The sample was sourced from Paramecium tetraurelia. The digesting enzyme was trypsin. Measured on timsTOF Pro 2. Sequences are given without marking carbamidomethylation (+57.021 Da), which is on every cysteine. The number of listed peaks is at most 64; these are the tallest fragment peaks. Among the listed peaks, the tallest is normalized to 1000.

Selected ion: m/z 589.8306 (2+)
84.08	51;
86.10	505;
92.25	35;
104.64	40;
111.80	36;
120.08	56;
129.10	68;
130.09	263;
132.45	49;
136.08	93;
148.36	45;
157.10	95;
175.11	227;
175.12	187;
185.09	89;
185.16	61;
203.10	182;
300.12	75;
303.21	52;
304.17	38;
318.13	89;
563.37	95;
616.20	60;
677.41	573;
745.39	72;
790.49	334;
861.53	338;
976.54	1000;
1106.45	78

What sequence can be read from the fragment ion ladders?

The neutral mass of the precursor (m/z 589.8306, 2+) is 1177.647 Da.

The y ions, taken from the C-terminus, build up from water plus a proton (19.018):
y1 175.12: +156.10 = R
y2 303.21: +128.09 = K
y4 563.37: +260.16 = tentatively F + L/I, order unknown
y5 677.41: +114.04 = N
y6 790.49: +113.08 = L/I
y7 861.53: +71.04 = A
y8 976.54: +115.01 = D
What remains between the final y ion and the whole peptide (MH+)? 202.11 = maybe T + T

b ladder, starting at 1.007 for a proton, read from the N-terminus:
b2 203.10: +202.09 = tentatively A + M, or T + T, order unknown
b3 318.13: +115.03 = D

That gives [gap 202.09]DALN[gap 260.16]KR; these steps do not settle the rest. Leu and Ile weigh the same, so both are written L.

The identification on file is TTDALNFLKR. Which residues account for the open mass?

202.09: TT, 202.095 by calculation
260.16: FL, 260.152 by calculation
The peptide's calculated mass is 1177.646 Da.

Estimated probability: 99%
Peak assignments: 84.08 = imm(K-NH3), 86.10 = imm(L/I), 120.08 = imm(F), 175.11 = a2, 175.12 = y1, 185.09 = b2-H2O, 203.10 = b2, 300.12 = b3-H2O, 303.21 = y2, 318.13 = b3, 563.37 = y4, 677.41 = y5, 790.49 = y6, 861.53 = y7, 976.54 = y8